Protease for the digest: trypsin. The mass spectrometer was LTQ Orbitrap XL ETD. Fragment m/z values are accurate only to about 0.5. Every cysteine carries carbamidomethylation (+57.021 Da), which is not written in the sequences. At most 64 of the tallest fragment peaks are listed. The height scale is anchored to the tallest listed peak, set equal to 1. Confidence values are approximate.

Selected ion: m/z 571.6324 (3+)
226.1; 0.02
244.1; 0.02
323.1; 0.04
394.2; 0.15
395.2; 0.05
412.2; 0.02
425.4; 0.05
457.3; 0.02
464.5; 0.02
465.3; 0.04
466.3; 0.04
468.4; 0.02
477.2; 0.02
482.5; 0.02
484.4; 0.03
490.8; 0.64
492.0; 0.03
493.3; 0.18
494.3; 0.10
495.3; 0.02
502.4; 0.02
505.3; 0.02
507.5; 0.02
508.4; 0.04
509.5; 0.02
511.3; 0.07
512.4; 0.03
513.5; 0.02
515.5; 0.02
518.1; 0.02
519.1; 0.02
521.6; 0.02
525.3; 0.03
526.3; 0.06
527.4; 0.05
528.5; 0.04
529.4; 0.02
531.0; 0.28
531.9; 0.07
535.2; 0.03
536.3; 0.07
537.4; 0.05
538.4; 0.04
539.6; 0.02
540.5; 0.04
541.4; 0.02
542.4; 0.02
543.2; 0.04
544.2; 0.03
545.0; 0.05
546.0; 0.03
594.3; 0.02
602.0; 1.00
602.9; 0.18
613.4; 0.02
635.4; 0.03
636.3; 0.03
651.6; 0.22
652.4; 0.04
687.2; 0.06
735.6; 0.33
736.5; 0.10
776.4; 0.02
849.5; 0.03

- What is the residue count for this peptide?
  The peptide has 17 residues.

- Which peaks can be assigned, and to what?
  457.3 y4; 594.3 y5 +H; 849.5 y8 +PSA; 531.0 y10 2+ +PN; 602.0 y12 2+ +AA; 651.6 y13 2+ +V; 412.2 b4; 511.3 b5 +V; 394.2 b4-H2O; 493.3 b5-H2O; 490.8 y15 3+ or b15 3+; 735.6 y15 2+ or b15 2+; 512.4 b5 isotope

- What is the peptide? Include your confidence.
  ENPAVAAPNPSAHGRPK
ID confidence: firm, 99%

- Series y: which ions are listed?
  y4, y5, y8, y10, y12 and y13.